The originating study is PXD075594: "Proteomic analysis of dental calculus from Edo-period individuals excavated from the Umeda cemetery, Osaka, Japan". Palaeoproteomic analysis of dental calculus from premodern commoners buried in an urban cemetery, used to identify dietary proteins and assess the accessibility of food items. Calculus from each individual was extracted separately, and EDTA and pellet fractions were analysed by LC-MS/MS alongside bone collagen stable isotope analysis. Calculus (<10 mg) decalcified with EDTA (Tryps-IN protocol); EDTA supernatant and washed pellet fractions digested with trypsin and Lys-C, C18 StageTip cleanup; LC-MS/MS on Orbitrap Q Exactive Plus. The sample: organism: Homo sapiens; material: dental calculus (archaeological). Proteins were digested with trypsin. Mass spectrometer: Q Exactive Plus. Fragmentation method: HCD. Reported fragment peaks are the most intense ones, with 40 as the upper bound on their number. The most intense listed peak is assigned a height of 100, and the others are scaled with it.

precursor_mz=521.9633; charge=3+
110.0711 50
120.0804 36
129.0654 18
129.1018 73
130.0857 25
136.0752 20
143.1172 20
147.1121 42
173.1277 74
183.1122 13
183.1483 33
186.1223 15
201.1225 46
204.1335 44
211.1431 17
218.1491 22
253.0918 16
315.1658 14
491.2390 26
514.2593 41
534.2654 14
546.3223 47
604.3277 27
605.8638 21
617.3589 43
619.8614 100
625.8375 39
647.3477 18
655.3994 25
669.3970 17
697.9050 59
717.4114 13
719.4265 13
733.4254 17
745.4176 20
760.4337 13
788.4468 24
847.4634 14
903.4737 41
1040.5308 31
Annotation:
- 110.0711: Imm-H
- 129.1018: y1-H2O+
- 130.0857: y1-NH3+
- 147.1121: y1+
- 173.1277: a2+
- 183.1122: b2-H2O+
- 183.1483: internal LP-CO
- 186.1223: y2-H2O+
- 201.1225: b2+
- 204.1335: y2+
- 211.1431: internal LP
- 253.0918: internal HD
- 315.1658: y3-H2O+
- 491.2390: y5+
- 534.2654: internal PIHDA
- 604.3277: y6+
- 625.8375: y12++
- 647.3477: internal PIHDAI
- 717.4114: y7+
- 788.4468: y8+
- 847.4634: b8+
- 903.4737: y9+
- 1040.5308: y10+
Shortlist:
1. LSLPIHDAILSAEGK	0.99
Mods: none | Precursor error: +0.8 ppm | Matched intensity: 57% | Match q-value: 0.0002
Further peaks fit a co-eluting peptide: RIEDVRIVLSGVGAAGSAIAK [z=4] - y2+ 218.1491, b4+ 514.2593, y6+ 546.3223, y7+ 617.3589, y9+ 745.4176